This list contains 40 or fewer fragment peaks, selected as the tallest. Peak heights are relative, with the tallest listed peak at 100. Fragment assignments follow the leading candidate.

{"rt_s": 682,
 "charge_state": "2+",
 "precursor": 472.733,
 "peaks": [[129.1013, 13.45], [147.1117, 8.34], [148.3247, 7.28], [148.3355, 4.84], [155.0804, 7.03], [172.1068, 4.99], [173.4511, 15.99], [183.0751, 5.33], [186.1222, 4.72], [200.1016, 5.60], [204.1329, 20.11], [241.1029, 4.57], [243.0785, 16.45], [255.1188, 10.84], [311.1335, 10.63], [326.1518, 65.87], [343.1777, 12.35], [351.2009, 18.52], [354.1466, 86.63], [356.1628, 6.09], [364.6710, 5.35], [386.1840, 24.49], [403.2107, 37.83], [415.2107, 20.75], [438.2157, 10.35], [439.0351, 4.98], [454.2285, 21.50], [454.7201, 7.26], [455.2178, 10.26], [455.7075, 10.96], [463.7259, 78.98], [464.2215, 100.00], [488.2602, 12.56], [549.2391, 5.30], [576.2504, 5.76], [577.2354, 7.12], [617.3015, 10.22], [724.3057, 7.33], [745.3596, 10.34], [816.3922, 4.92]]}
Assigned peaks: 147.1117 -> y1+ +K; 204.1329 -> y2+ +G; 351.2009 -> y3+ +F; 488.2602 -> y4+ +H; 617.3015 -> y5+ +E; 745.3596 -> y6+ +Q; 816.3922 -> y7+ +A; 200.1016 -> b2+ +QA; 129.1013 -> y1-H2O+; 186.1222 -> y2-H2O+; 364.6710 -> y6-NH3++; 183.0751 -> b2-NH3+; 311.1335 -> b3-NH3+; 576.2504 -> b5-H2O+; 577.2354 -> b5-NH3+; 724.3057 -> b6-NH3+; 172.1068 -> a2+; 463.7259 -> precursor-H2O++; 464.2215 -> precursor-NH3++
Best match: QAQEHFGK
Certainty: near certain
PTMs: none
Calculated monoisotopic mass: 943.4512 Da
Matched intensity: 46%
From protein: Serotransferrin (TF, P02787)
Protein's organism: Homo sapiens
Observed mass: 943.451 Da
Cleavage: one end was not made by the enzyme
Residues the ladder does not order: none

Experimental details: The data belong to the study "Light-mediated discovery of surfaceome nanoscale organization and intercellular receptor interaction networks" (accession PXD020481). Thiorhodamine-coupled holo-transferrin in D2O PBS ± 5 mM biocytin-hydrazide, illuminated at 590 nm for 15 min or kept dark; trypsin digest, C18 cleanup; nanoLC C18 reversed phase, Orbitrap DDA, HCD; open modification search. The proteins had been digested by trypsin. How were the ions fragmented? By HCD.